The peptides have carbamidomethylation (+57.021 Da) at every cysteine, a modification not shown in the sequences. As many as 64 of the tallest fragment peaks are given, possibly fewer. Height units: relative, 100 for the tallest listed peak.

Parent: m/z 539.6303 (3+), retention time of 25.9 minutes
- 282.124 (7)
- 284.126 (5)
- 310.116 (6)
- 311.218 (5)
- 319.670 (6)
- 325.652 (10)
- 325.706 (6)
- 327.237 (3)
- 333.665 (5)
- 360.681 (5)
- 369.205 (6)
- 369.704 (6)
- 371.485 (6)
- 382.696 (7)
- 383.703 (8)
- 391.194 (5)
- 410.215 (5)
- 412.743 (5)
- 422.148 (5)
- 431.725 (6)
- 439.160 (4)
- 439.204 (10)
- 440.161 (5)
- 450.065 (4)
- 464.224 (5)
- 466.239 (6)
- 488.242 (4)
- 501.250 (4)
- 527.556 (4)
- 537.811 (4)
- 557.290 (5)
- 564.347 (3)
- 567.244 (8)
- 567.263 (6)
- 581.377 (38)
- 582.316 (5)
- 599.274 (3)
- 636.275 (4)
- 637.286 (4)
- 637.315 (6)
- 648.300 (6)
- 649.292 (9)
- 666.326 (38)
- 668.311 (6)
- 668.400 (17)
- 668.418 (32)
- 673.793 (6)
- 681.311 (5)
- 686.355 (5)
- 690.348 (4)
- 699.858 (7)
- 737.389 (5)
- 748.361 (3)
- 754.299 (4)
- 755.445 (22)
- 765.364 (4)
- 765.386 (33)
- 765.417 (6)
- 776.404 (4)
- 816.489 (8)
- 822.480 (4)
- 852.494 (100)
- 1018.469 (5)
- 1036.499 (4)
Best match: KN[+0.9840]GHEVVPSSPLVPR
Estimated confidence: 85%
Lower-ranked matches: something else, 15%
Modified residues: deamidation on N2
Molecular formula: C71H117N21O22
Share of listed intensity explained: 59%
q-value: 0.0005
Protein: Alanine--tRNA ligase (alaS, Q57CU0)
Residues: 17-31
Taxon: Brucella abortus
Order not fixed by the main ion series: K1-E5, P11-R15
Ion assignments:
284.126 b5++
310.116 int(N[+0.9840]GH)
325.706 y6-H2O++
333.665 b6++
369.704 y7-NH3++
431.725 b8++
439.160 int(N[+0.9840]GHE)
466.239 b9-H2O++
564.347 y5-NH3
567.244 b5
581.377 y5
648.300 b6-H2O
649.292 b6-NH3
666.326 b6
668.418 y6
737.389 a7
748.361 b7-NH3
755.445 y7
765.386 b7
852.494 y8
1036.499 b10

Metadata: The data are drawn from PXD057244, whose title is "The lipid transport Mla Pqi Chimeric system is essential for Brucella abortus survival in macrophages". The sample analysed here came from Brucella abortus. Recorded for this sample: material: cell lysate; extract: Strep-tag affinity pull-down of MpcA (MagStrep XT beads). Digestion: trypsin. Acquired on timsTOF Pro.